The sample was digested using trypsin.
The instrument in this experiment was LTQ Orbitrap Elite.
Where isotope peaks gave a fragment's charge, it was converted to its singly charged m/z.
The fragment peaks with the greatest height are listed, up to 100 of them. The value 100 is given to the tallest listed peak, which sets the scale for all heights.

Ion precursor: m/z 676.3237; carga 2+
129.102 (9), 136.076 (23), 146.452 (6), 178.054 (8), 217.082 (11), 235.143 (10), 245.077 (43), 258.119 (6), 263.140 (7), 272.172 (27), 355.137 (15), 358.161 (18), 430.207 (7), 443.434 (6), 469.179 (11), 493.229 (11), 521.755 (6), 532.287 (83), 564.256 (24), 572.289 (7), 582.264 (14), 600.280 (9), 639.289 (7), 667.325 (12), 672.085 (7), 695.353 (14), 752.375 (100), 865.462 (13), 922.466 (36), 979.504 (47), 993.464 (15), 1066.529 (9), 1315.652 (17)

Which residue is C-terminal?
Residue: arginine (R).

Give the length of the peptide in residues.
Its length is 15 residues.

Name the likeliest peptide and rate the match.
GGGGGSGGIGYPYPR [99%]

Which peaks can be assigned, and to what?
  136.076 immonium Y
  272.172 y2
  355.137 b6-H2O
  469.179 b8-H2O
  532.287 y4
  582.264 b9-H2O
  600.280 b9
  639.289 b10-H2O
  667.325 p-H2O 2+
  695.353 y5
  752.375 y6
  865.462 y7
  922.466 y8
  979.504 y9
  1066.529 y10

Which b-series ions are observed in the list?
b9.